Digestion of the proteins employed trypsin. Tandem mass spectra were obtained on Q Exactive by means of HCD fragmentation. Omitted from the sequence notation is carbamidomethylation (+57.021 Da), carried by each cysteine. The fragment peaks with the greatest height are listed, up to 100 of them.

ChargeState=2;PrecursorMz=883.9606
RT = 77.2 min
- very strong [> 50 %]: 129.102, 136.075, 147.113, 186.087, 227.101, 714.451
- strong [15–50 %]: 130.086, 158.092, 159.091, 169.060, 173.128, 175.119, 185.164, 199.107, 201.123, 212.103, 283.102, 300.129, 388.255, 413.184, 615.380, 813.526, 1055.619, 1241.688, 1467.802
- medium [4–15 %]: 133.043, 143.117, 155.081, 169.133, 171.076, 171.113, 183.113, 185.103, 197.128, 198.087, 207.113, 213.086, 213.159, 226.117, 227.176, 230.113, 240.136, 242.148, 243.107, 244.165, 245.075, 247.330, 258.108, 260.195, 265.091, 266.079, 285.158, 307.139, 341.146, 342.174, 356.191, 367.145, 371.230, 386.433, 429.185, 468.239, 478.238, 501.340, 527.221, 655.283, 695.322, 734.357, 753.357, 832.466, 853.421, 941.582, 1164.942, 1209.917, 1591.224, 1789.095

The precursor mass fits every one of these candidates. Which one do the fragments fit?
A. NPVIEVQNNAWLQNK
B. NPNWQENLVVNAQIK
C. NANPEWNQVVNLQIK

NANPEWNQVVNLQIK, listed as C.

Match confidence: confident, 99%
Assignments: 129.10: y1-H2O+, 130.09: y1-NH3+, 147.11: y1+, 158.09: a2+, 159.09: imm(W), 169.06: b2-NH3+, 186.09: b2+, 199.11: internal-PE-CO, 212.10: internal-NP, 227.10: internal-PE, 242.15: internal-LQ, 243.11: internal-NQ, 260.20: y2+, 283.10: b3-NH3+, 300.13: b3+, 341.15: internal-NPE, 342.17: internal-NQV, 356.19: internal-NLQ, 371.23: y3-NH3+, 388.26: y3+, 413.18: internal-PEW, 429.19: internal-WNQ, 501.34: y4+, 527.22: internal-NPEW, 615.38: y5+, 655.28: internal-PEWNQ, 714.45: y6+, 813.53: y7+, 941.58: y8+, 1055.62: y9+, 1241.69: y10+, 1467.80: y12+